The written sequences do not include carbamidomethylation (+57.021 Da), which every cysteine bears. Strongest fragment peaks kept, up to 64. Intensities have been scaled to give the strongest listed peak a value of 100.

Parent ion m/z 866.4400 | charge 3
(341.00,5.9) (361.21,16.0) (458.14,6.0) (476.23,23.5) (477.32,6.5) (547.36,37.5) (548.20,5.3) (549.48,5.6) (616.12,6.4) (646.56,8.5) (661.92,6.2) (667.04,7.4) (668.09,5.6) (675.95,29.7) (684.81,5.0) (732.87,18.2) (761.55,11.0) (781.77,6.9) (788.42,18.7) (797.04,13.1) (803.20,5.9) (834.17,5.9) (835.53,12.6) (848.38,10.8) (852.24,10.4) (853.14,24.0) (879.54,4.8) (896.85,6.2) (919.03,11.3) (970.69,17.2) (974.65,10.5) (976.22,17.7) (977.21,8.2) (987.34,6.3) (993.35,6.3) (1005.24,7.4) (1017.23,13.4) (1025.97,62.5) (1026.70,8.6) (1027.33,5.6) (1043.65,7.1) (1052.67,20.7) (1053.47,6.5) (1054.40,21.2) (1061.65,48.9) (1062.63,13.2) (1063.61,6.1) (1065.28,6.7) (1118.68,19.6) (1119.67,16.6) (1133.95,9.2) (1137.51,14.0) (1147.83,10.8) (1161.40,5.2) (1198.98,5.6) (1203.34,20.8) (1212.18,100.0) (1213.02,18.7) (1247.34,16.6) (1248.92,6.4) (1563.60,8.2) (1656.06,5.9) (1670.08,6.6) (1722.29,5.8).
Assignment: DGLSVPLKLVDNVLQ[+0.9840]EDN[+0.9840]VADGER (medium, 75%) / DGLSVPLKLVDN[+0.9840]VLQEDN[+0.9840]VADGER (very low, 15%)
Localization is not certain.
Organism: Serendipita vermifera
Fragment matches for the first candidate:
b23++: 1212.18
b19++: 1025.97
b20++: 1061.65
y5: 547.36
b13++: 675.95
y4: 476.23
b23-H2O++: 1203.34
b20-H2O++: 1052.67
b14++: 732.87
y11: 1247.34
y3: 361.21
b11: 1137.51
b19-H2O++: 1017.23
b15++: 797.04
b17++: 919.03
y7: 761.55
b22++ or y21-H2O++: 1147.83
y6: 646.56
y9: 1005.24
b13-H2O++: 667.04
y4 13C: 477.32
y9-H2O: 987.34
y4-H2O: 458.14
y5 13C: 548.20

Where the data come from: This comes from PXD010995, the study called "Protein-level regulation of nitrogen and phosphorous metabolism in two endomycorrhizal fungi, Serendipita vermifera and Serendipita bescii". Sampled organism(s): Serendipita vermifera MAFF 305830. Experimental condition: method: 2D LC-MS/MS, LTQ Orbitrap. enzyme=trypsin. MS2 resolution: low (0.5 m/z tolerance).